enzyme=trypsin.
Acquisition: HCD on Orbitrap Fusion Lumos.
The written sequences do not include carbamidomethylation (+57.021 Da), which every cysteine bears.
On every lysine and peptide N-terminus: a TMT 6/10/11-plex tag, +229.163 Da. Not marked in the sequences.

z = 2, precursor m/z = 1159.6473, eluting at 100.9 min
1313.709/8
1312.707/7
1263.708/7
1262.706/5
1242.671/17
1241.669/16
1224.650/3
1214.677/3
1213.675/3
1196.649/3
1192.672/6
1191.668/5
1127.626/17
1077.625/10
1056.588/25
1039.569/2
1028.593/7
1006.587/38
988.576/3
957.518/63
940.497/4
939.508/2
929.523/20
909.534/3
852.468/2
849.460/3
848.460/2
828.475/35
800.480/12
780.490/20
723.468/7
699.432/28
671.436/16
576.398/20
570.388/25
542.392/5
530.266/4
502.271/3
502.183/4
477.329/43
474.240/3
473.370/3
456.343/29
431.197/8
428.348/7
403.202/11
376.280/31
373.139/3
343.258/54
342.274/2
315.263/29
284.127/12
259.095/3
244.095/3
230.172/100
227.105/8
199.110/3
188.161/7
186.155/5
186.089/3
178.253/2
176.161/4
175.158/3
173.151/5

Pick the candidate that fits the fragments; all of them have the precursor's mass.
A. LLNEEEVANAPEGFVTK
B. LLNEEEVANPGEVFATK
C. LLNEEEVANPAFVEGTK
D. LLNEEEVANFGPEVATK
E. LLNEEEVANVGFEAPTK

LLNEEEVANAPEGFVTK, option A. Tally of matched b and y ions: 20 for A, 14 for B, 15 for C, 14 for D and 14 for E.

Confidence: 0.99
Ion assignments: 376.280 [y1+] | 477.329 [y2+] | 576.398 [y3+] | 723.468 [y4+] | 780.490 [y5+] | 909.534 [y6+] | 1006.587 [y7+] | 1077.625 [y8+] | 1191.668 [y9+] | 1262.706 [y10+] | 343.258 [b1+] | 456.343 [b2+] | 570.388 [b3+] | 699.432 [b4+] | 828.475 [b5+] | 957.518 [b6+] | 1056.588 [b7+] | 1127.626 [b8+] | 1241.669 [b9+] | 1312.707 [b10+] | 988.576 [y7-H2O+] | 939.508 [b6-H2O+] | 940.497 [b6-NH3+] | 1039.569 [b7-NH3+] | 1224.650 [b9-NH3+] | 315.263 [a1+] | 428.348 [a2+] | 542.392 [a3+] | 671.436 [a4+] | 800.480 [a5+] | 929.523 [a6+] | 1028.593 [a7+] | 1213.675 [a9+] | 186.089 [int. AN] | 199.110 [int. PE-CO] | 227.105 [int. PE] | 244.095 [int. NE] | 259.095 [int. EE] | 284.127 [int. PEG] | 373.139 [int. NEE] | 431.197 [int. PEGF] | 502.183 [int. NEEE] | 530.266 [int. PEGFV] | 230.172 [cleaved tag] | 1192.672 [y9+ isotope] | 1214.677 [a9+ isotope] | 1242.671 [b9+ isotope] | 1263.708 [y10+ isotope] | 1313.709 [b10+ isotope]